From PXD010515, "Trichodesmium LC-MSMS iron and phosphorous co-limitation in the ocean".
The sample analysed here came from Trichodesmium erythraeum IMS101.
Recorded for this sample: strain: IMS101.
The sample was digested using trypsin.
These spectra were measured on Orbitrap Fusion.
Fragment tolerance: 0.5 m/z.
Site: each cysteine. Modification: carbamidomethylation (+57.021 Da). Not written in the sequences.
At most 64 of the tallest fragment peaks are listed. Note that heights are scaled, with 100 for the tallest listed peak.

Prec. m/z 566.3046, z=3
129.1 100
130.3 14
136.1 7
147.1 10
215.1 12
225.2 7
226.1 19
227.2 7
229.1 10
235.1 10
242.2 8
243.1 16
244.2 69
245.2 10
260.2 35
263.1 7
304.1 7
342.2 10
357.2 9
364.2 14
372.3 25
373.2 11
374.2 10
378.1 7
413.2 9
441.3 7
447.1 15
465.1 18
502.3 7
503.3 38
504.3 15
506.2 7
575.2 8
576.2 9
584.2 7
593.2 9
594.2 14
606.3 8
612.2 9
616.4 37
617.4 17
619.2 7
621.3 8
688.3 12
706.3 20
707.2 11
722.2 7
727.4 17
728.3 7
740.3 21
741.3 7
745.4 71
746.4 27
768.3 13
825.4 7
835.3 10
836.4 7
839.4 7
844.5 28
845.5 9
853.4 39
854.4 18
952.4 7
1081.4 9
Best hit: IKFDDSFVEIMKPK
Reliability: 0.99
Modified residues: none
Theoretical neutral mass: 1695.8906 Da
Error: +0.8 ppm
Backbone bonds with an ion: 10 of 13
Species: Trichodesmium erythraeum
Order taken from the database: I1-K2, F3-D5
Ion assignments: 129.1 = y1-H2O; 147.1 = y1; 225.2 = b2-NH3; 226.1 = y2-H2O; 242.2 = b2; 244.2 = y2; 372.3 = y3; 503.3 = y4; 616.4 = y5; 617.4 = y5 iso1; 619.2 = b5; 688.3 = b6-H2O; 706.3 = b6; 707.2 = b6 iso1; 727.4 = b12++ or y6-H2O; 745.4 = y6; 746.4 = y6 iso1; 844.5 = y7; 845.5 = y7 iso1; 853.4 = b7; 854.4 = b7 iso1; 952.4 = b8; 1081.4 = b9